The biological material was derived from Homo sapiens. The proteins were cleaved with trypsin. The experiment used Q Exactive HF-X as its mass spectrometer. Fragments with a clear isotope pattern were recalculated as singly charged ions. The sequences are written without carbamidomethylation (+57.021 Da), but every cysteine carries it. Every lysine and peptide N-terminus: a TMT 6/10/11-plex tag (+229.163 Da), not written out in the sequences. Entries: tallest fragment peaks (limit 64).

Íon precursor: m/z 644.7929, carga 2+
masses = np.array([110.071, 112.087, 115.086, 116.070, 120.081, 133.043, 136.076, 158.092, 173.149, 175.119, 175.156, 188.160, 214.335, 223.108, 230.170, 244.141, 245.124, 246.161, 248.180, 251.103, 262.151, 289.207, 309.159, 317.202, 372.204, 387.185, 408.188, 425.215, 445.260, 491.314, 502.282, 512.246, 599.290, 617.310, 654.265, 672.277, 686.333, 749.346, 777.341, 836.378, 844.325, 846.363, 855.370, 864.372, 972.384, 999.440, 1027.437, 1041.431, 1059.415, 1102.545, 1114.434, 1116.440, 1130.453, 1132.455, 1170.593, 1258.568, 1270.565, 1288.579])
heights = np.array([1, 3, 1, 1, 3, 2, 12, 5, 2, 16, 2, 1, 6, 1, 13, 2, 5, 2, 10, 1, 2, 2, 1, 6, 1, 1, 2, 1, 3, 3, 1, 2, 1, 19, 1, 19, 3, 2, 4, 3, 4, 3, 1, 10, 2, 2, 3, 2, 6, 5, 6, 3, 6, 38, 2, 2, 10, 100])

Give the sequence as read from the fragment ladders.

The precursor ion at m/z 644.7929 carries charge 2+, so its neutral mass is 1287.571 Da.

From a start of water plus a proton (19.018), the y ions read from the C-terminal end:
y1 175.119: +156.101 = R
y2 262.151: +87.032 = S
y3 425.215: +163.064 = Y
y4 512.246: +87.031 = S
y5 672.277: +160.031 = C(+57.02)
y7 844.325: +172.048 = perhaps D + G (order unknown)
y8 972.384: +128.059 = Q
Whole peptide (MH+) minus the last y ion: 316.19 = S with the terminal +229.16

b ions in order from the N-terminus, measured from a proton (1.007):
b1 317.202: +316.195 = S with the terminal +229.16
b2 445.260: +128.058 = Q
b3 502.282: +57.022 = G
b4 617.310: +115.028 = D
b5 777.341: +160.031 = C(+57.02)
b6 864.372: +87.031 = S
b7 1027.437: +163.065 = Y
Final b -> MH+ less water: 243.13 = perhaps R + S (order unknown)

The peptide SQGDCSYSR is the match, with a theoretical mass of 1287.572 Da.

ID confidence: firm
Explained peaks:
1288.579	precursor
672.277	y5
617.310	b4
175.119	y1
230.170	cleaved tag
136.076	imm. Y
864.372	b6
317.202	b1
245.124	y2-NH3
158.092	y1-NH3
777.341	b5
844.325	y7
836.378	a6
1027.437	b7
445.260	b2
112.087	imm. R-NH3
846.363	b6-H2O
972.384	y8
999.440	a7
289.207	a1
262.151	y2
408.188	y3-NH3
512.246	y4
133.043	imm. C(cam)
244.141	y2-H2O
749.346	a5
502.282	b3
425.215	y3
654.265	y5-H2O